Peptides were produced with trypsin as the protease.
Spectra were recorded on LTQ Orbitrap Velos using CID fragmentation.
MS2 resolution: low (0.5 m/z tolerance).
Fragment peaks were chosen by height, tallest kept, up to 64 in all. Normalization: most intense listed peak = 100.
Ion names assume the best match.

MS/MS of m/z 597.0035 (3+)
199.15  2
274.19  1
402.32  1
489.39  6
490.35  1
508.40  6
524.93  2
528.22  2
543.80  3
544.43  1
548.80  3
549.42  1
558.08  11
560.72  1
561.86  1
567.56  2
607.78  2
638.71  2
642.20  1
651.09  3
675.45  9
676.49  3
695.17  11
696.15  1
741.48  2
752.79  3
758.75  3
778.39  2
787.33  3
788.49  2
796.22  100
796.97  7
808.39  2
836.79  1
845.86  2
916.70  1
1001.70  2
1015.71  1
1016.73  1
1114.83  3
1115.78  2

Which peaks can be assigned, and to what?
489.39  y4
675.45  y6 +VS
638.71  y11++
695.17  y12++ +I
752.79  y13++ +D
796.22  y14++ +S
845.86  y15++ +V
199.15  b2 +VV
1114.83  b10
558.08  b10++
651.09  b12++ +VS
758.75  b14++ +SQ
548.80  b10-H2O++
490.35  y4 13C
676.49  y6 13C
1115.78  b10 13C

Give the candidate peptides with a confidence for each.
VVSDIRAPYLVSSQVR (99%)

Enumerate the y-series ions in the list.
y4, y6, y11, y12, y13, y14 and y15.

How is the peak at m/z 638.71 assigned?
mz=638.71; ion=y11++; description=the last 11 residues (RAPYLVSSQVR), charge 2+